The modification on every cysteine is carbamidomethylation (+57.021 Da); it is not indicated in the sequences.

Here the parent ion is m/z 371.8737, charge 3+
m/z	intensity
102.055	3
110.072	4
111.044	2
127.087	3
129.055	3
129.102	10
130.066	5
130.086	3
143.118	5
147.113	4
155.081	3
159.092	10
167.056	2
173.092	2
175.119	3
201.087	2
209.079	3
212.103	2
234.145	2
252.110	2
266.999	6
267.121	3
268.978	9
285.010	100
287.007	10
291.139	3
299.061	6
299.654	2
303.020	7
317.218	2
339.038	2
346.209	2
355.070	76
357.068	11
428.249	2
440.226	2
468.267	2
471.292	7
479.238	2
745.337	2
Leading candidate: KAEQWAT(-18.01)GLK (prob. 25%)
Observed mass: 1112.599 Da
Interpreted peaks: y(1) (147.113) | y(3) (317.218) | y(5) (471.292) | y(1)-18 (129.102) | y(1)-17 (130.086) | Imm-E (102.055) | Imm-W (159.092)

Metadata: Proteolysis was carried out with trypsin. Note that the data were acquired on Q Exactive HF with HCD fragmentation.